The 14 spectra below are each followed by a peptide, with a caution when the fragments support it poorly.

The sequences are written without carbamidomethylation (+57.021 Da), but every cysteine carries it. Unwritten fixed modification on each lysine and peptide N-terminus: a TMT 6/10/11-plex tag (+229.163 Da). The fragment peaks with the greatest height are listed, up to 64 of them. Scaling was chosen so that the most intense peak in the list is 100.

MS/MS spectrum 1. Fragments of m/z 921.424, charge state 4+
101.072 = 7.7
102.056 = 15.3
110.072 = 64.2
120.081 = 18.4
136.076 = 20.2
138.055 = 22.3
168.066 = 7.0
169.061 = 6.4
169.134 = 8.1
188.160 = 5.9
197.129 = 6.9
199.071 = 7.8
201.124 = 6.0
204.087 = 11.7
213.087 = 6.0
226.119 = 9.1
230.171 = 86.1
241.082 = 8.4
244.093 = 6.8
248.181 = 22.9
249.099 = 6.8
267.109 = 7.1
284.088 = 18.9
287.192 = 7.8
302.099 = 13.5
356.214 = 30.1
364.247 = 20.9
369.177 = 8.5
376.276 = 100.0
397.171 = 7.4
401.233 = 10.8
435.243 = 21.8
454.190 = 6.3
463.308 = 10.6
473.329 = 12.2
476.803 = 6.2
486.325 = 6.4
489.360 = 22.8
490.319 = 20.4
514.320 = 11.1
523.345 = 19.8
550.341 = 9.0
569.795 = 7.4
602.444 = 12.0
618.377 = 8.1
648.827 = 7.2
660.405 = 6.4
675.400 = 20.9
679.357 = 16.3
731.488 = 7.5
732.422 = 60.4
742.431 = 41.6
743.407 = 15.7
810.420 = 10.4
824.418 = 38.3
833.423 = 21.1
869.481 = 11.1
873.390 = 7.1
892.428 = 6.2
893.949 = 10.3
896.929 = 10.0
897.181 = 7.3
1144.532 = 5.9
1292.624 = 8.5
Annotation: no ion series assigned
Top candidate: unidentified

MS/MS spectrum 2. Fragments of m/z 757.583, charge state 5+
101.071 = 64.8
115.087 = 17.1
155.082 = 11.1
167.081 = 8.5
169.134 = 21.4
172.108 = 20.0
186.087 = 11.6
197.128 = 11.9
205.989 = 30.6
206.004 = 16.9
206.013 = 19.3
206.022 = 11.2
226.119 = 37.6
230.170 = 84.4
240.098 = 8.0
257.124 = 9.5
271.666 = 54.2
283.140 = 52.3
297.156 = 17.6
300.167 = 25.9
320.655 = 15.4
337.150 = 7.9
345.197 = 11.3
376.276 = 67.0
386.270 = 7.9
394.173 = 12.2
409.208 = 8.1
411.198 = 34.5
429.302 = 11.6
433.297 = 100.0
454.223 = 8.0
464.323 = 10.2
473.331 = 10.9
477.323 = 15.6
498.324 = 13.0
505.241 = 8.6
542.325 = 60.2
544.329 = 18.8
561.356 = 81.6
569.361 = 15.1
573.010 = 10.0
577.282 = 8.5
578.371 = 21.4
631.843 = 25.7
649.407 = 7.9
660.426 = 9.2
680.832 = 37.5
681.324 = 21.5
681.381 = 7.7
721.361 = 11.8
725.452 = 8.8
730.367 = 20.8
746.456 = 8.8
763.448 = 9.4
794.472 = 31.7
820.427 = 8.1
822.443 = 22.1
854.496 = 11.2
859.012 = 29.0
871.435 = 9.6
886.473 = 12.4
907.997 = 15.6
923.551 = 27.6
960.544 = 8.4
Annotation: no ion series assigned
Top candidate: unassigned

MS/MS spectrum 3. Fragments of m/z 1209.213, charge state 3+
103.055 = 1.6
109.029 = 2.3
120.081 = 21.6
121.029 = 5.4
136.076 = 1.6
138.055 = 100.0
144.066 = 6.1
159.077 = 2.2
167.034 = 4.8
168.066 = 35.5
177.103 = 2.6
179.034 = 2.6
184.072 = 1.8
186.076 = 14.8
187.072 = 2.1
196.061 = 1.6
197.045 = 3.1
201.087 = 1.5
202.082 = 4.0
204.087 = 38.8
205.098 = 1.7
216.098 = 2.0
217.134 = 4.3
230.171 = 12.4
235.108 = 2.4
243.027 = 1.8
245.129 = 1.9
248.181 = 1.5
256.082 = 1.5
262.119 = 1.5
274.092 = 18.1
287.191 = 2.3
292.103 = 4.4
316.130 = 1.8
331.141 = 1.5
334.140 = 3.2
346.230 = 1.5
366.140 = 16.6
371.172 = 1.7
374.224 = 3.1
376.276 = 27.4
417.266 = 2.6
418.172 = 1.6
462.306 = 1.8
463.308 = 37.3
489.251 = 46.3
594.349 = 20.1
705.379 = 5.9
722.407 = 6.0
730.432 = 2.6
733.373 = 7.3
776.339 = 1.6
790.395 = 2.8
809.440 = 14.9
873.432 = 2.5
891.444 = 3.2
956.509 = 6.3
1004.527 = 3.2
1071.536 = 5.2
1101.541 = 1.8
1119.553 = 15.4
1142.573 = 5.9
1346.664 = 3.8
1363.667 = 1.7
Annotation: y1 (376.276) | y2 (463.308) | y3 (594.349) | y4 (722.407) | y5 (809.440) | y6 (956.509) | y7 (1071.536) | y8 (1142.573) | y10 (1346.664) | b1 (287.191) | b2 (374.224) | b3 (489.251) | b5 (733.373) | b6 (790.395) | b7 (891.444) | b8 (1004.527) | b9 (1119.553) | b11 (1363.667) | y4-NH3 (705.379) | b7-H2O (873.432) | b9-H2O (1101.541) | a2 (346.230) | internal GT (159.077) | internal FG-CO (177.103) | internal GSG-H2O (184.072) | internal EG (187.072) | internal AE (201.087) | internal GSG (202.082) | internal FG (205.098) | internal SQ (216.098) | internal PF-CO (217.134) | internal SF (235.108) | internal PF (245.129) | internal FN (262.119) | internal EGF-H2O (316.130) | internal EGF (334.140) | immonium F (120.081) | tag ion (230.171)
Top candidate: GSDPFGTLDPFGSGSFNS(ph)AEGFADFSQMSK, probability 35% or GSDPFGTLDPFGS(ph)GSFNSAEGFADFSQMSK, probability 30% or GSDPFGTLDPFGSGS(ph)FNSAEGFADFSQMSK, probability 30%
The fragments leave the site open.
Protein: Epidermal growth factor receptor substrate 15-like 1 (EPS15L1, Q9UBC2)

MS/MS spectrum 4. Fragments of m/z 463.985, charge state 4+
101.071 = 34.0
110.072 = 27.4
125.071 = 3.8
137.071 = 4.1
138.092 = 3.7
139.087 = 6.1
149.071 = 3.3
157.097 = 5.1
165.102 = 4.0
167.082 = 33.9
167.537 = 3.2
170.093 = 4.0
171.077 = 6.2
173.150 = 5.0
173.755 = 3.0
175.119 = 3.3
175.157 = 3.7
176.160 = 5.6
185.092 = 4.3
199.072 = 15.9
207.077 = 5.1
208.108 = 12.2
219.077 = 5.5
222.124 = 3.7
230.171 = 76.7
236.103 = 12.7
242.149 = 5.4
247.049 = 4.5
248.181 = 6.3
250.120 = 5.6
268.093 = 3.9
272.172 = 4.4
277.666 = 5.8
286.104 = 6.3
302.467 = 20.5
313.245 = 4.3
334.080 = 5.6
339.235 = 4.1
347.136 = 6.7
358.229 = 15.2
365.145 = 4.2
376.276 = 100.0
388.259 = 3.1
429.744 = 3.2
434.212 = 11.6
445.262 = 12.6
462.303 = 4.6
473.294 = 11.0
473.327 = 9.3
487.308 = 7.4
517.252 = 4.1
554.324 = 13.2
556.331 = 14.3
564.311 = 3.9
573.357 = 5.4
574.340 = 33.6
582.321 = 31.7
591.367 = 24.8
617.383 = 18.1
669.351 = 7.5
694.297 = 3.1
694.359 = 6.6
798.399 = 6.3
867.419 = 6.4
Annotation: y1 (376.276) | y3 (591.367) | b1 (358.229) | b2 (445.262) | b3 (582.321) | b4 (669.351) | b5 (798.399) | y3-H2O (573.357) | y3-NH3 (574.340) | b3-H2O (564.311) | b6-H3PO4 (867.419) | b6-H3PO4²⁺ (434.212) | a3 (554.324) | internal PS-CO (157.097) | internal PS-H2O (167.082) | internal PS (185.092) | internal LQ (242.149) | immonium Q (101.071) | immonium H (110.072) | tag ion (230.171)
Top candidate: QSHSES(ph)PSLQSK, probability 98%
Chemical formula: C69[13C]8H128N19[15N]2O29P
Backbone bonds with an ion: 7 of 11
Protein: Serine/arginine repetitive matrix protein 2 (SRRM2, Q9UQ35)

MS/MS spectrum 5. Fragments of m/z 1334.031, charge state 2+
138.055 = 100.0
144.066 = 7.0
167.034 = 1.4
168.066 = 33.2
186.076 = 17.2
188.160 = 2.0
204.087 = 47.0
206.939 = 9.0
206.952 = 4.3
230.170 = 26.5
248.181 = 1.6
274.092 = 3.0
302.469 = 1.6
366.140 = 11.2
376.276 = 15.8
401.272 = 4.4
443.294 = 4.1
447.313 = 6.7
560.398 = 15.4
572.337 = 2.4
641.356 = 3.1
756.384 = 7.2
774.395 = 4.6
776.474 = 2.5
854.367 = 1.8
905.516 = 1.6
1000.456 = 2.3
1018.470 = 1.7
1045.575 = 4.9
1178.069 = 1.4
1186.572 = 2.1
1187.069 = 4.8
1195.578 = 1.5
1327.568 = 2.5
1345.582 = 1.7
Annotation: y1 (376.276) | y2 (447.313) | y3 (560.398) | y5 (776.474) | y6 (905.516) | b2 (443.294) | b3 (572.337) | b5 (854.367) | y8-H3PO4 (1045.575) | b4-H3PO4 (641.356) | b5-H3PO4 (756.384) | b7-H3PO4 (1000.456) | tag ion (230.170)
Top candidate: GRES(ph)DEDT(ph)EDAS(ph)ETDLAK selected as M+1, probability 98%
Chemical formula: C92[13C]8H165N24[15N]2O52P3
Backbone bonds with an ion: 8 of 17
Protein: Sin3 histone deacetylase corepressor complex component SDS3 (SUDS3, Q9H7L9)

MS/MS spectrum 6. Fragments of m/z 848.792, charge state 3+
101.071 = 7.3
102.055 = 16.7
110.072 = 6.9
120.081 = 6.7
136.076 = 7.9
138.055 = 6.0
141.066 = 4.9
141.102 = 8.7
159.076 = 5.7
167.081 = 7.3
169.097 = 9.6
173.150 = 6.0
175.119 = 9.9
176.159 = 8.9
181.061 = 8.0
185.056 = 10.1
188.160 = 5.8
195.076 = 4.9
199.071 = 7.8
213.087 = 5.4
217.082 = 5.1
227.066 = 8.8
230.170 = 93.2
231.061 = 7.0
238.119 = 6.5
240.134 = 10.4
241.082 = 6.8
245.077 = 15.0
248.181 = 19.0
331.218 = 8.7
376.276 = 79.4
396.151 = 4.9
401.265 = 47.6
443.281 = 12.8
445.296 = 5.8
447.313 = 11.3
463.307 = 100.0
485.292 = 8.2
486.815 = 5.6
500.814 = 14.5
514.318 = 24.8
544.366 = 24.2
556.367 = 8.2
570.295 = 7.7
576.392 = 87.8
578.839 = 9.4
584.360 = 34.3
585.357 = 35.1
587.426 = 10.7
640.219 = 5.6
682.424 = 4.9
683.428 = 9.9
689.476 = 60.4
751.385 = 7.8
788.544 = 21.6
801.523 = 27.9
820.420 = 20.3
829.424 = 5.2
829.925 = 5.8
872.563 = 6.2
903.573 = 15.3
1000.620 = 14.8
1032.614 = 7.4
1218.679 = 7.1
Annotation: no ion series assigned
Top candidate: unknown

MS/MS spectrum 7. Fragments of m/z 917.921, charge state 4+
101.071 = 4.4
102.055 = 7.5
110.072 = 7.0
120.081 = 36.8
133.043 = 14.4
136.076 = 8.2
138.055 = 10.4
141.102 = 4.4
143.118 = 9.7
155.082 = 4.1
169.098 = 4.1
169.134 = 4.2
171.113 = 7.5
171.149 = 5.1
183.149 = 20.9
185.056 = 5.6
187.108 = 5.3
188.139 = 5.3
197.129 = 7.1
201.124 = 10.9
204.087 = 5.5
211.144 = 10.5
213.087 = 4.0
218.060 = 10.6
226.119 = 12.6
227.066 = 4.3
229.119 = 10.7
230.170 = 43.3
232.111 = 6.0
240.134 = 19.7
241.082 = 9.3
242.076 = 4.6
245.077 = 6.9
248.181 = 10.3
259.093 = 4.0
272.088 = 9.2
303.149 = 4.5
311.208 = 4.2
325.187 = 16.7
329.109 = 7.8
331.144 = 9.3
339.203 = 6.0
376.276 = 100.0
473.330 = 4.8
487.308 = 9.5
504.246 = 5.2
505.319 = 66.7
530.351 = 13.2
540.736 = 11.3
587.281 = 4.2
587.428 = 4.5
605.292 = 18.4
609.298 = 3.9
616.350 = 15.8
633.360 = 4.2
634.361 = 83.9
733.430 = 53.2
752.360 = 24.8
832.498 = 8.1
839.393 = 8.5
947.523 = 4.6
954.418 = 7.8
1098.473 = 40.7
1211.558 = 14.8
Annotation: no ion series assigned
Top candidate: no confident match

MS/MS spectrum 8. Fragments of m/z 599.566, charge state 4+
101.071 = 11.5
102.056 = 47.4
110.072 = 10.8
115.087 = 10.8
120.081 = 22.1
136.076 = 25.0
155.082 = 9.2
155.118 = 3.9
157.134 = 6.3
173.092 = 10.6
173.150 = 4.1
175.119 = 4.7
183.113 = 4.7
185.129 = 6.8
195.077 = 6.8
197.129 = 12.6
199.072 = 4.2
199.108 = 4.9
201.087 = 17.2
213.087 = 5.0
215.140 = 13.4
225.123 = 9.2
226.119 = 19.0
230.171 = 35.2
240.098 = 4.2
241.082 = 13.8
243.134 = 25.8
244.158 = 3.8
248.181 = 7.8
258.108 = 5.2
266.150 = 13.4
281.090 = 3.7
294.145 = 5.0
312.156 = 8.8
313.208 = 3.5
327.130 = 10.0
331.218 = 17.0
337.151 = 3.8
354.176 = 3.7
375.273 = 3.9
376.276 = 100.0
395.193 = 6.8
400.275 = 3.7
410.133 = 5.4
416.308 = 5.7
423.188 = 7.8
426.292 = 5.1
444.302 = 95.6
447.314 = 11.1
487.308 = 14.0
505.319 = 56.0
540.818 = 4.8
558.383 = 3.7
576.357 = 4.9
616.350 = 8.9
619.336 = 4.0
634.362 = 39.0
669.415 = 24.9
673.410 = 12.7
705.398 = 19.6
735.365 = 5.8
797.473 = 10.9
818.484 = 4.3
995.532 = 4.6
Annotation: y1 (376.276) | y2 (505.319) | y3 (634.362) | y4 (705.398) | y5 (818.484) | y10²⁺ (735.365) | b1 (331.218) | b2 (444.302) | b4 (669.415) | b5 (797.473) | y2-H2O (487.308) | y2-H2O²⁺ (244.158) | y3-H2O (616.350) | b2-H2O (426.292) | b7-H3PO4 (995.532) | a2 (416.308) | internal LA-CO (157.134) | internal AE-CO (173.092) | internal LA (185.129) | internal AE (201.087) | internal LE-CO (215.140) | internal LE-H2O (225.123) | internal PQ (226.119) | internal QE-H2O (240.098) | internal LE (243.134) | internal QE (258.108) | internal S(ph)L (281.090) | internal PQQ (354.176) | internal ES(ph)L (410.133) | immonium Q (101.071) | immonium E (102.056) | tag ion (230.171)
Top candidate: TLPQQES(ph)LEIELAEEK, probability 99%
Chemical formula: C96[13C]8H174N21[15N]2O38P
Backbone bonds with an ion: 10 of 15
Protein: F-actin-uncapping protein LRRC16A (CARMIL1, Q5VZK9)

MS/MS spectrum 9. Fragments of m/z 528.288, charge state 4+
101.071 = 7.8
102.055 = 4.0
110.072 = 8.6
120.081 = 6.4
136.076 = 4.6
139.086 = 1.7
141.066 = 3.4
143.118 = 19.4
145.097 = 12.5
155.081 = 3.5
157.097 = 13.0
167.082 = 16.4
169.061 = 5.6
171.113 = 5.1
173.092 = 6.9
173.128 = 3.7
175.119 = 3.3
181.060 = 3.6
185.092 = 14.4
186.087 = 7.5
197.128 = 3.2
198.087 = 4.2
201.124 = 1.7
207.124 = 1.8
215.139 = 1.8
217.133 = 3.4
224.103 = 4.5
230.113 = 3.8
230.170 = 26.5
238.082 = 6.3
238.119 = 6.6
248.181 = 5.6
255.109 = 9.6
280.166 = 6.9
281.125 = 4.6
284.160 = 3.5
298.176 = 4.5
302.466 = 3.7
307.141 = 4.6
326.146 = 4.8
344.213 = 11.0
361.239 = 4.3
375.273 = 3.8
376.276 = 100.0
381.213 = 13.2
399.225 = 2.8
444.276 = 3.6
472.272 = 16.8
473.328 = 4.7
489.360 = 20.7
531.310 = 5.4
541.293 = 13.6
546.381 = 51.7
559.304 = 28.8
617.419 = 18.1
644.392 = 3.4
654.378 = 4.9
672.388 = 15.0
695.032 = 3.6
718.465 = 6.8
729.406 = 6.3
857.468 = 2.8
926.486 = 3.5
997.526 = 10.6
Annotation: y1 (376.276) | y2 (489.360) | y3 (546.381) | y4 (617.419) | y5 (718.465) | b1 (344.213) | b2 (472.272) | b3 (559.304) | b4 (672.388) | b5 (729.406) | b6 (857.468) | b3-H2O (541.293) | b4-H2O (654.378) | b7-H3PO4 (926.486) | b8-H3PO4 (997.526) | a2 (444.276) | a3 (531.310) | a4 (644.392) | internal LG-CO (143.118) | internal TA-CO (145.097) | internal TA-H2O (155.081) | internal PS-CO (157.097) | internal PS-H2O (167.082) | internal LG (171.113) | internal TA (173.092) | internal SL-CO (173.128) | internal PS (185.092) | internal GQ (186.087) | internal LT-H2O (197.128) | internal SL (201.124) | internal LT (215.139) | internal TAG (230.113) | internal PSL-H2O (280.166) | internal PSL (298.176) | internal PSLT (399.225) | immonium Q (101.071) | tag ion (230.170)
Top candidate: NQSLGQS(ph)APSLTAGLK, probability 70% or NQSLGQSAPS(ph)LTAGLK, probability 30%
The fragments leave the site open.
Protein: Microtubule-associated serine/threonine-protein kinase 2 (MAST2, Q6P0Q8)

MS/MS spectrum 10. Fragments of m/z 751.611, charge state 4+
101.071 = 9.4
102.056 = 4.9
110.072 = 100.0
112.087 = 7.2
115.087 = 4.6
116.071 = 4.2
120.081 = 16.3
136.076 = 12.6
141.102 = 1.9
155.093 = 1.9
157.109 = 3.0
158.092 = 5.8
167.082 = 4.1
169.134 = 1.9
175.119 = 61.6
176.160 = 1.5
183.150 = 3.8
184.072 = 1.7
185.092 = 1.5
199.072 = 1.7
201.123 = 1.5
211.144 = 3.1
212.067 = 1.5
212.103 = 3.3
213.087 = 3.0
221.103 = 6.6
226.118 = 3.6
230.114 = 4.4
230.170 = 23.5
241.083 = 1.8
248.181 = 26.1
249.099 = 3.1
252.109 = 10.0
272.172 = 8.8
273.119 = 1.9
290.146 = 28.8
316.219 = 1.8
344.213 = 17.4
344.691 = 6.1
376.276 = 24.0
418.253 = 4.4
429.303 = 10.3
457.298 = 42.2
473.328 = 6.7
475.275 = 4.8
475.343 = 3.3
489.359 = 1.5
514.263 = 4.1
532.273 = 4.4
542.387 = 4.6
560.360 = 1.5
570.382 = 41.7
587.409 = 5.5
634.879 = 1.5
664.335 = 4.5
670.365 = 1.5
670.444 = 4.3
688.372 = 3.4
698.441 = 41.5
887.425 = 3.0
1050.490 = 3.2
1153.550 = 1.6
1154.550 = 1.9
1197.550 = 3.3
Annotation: no ion series assigned
Top candidate: unidentified

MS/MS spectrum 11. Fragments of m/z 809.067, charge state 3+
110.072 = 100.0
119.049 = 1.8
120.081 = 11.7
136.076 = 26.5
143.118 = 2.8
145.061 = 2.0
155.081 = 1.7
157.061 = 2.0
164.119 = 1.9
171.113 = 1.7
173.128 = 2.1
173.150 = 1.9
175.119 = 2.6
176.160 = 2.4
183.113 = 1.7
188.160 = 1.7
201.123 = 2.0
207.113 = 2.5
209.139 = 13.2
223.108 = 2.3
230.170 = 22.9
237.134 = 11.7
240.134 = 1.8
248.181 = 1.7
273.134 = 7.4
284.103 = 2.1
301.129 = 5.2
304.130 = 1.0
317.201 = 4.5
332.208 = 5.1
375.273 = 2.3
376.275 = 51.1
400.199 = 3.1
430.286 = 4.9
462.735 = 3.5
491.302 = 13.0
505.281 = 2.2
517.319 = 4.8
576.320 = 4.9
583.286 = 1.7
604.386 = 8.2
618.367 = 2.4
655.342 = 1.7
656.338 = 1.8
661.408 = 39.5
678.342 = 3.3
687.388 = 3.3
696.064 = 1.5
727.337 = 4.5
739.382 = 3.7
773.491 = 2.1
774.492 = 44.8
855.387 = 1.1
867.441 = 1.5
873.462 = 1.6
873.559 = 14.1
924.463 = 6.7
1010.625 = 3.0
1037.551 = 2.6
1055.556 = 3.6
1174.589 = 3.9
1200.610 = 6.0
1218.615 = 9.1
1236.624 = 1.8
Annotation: no ion series assigned
Top candidate: no confident match

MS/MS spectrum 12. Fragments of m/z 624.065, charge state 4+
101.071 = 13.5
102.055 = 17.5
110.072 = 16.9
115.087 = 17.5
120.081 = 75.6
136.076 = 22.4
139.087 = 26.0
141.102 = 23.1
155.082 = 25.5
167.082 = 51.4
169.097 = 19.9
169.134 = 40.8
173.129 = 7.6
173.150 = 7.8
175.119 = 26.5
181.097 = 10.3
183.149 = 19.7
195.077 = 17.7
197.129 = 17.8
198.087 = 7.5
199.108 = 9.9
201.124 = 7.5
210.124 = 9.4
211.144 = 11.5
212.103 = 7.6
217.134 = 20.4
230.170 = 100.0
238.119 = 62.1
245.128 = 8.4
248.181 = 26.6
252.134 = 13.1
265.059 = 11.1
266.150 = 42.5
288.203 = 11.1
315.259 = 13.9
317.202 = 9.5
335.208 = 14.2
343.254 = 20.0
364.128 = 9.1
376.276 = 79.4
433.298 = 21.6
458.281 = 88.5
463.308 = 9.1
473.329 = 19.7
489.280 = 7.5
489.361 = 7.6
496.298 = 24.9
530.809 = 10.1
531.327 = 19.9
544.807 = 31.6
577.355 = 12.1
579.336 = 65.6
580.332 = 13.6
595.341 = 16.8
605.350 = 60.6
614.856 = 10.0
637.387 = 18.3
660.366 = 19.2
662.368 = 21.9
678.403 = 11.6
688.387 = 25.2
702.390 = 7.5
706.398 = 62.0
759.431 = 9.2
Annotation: no ion series assigned
Top candidate: no reliable match

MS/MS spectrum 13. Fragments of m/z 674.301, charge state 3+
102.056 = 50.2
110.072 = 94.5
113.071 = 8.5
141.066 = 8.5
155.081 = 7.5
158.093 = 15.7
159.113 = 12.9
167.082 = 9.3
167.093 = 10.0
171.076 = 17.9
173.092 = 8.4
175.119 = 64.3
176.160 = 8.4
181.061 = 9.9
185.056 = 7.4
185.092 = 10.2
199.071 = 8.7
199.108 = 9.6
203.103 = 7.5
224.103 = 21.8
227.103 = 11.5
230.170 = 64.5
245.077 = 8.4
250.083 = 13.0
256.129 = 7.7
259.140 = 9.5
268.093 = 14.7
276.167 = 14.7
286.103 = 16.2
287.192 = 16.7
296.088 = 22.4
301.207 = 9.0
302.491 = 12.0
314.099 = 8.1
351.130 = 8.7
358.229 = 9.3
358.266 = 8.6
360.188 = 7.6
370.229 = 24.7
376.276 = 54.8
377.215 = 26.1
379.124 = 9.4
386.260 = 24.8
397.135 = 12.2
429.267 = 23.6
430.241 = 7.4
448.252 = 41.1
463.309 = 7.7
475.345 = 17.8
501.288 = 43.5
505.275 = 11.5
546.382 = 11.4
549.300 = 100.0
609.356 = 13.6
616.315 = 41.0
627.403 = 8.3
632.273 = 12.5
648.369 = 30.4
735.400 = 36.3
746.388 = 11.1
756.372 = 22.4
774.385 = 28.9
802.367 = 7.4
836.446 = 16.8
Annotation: y1 (175.119) | y2 (276.167) | y3 (377.215) | y4 (448.252) | y5 (549.300) | y6 (648.369) | y7 (735.400) | y8 (836.446) | b1 (287.192) | b2 (386.260) | b3 (501.288) | b4 (616.315) | b6 (774.385) | y1-NH3 (158.093) | y2-NH3 (259.140) | y3-NH3 (360.188) | y4-H2O (430.241) | b6-H2O (756.372) | a2 (358.266) | a6 (746.388) | internal TA-H2O (155.081) | internal TA (173.092) | internal TT-H2O (185.092) | internal TT (203.103) | immonium E (102.056) | tag ion (230.170)
Top candidate: GVDDGTES(ph)DTSVTATTR, probability 90% or GVDDGT(ph)ESDTSVTATTR, probability 5%
The fragments leave the site open.
Chemical formula: C74[13C]4H131N21[15N]O38P
Backbone bonds with an ion: 13 of 16
Protein: Histone-lysine N-methyltransferase 2A (KMT2A, Q03164)

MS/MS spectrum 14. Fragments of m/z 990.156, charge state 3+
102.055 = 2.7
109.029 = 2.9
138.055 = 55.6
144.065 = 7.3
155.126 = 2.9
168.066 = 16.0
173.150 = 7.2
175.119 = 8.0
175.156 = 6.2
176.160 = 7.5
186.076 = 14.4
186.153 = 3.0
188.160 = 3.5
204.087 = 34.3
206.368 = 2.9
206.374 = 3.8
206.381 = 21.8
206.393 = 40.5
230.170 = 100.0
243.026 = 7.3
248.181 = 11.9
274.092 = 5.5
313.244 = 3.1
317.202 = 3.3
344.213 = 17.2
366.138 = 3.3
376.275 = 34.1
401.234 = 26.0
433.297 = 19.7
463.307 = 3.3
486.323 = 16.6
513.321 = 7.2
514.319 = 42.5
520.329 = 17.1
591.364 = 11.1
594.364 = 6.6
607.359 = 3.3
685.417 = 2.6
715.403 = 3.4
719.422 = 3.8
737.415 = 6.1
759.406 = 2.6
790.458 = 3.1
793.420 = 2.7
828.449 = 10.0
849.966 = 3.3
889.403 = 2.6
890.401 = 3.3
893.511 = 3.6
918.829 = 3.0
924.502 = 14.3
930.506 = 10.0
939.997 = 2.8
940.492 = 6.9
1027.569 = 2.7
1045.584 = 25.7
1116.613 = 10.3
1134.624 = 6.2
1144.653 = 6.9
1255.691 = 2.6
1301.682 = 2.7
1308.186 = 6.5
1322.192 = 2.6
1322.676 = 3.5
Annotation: no ion series assigned
Top candidate: no peptide assigned

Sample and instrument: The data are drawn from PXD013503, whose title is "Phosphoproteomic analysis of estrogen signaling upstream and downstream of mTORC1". The material is from Homo sapiens. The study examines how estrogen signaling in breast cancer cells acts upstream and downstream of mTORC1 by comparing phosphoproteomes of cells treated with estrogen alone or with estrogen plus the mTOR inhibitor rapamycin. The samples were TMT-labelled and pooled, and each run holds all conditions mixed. Acquisition was done on Q Exactive.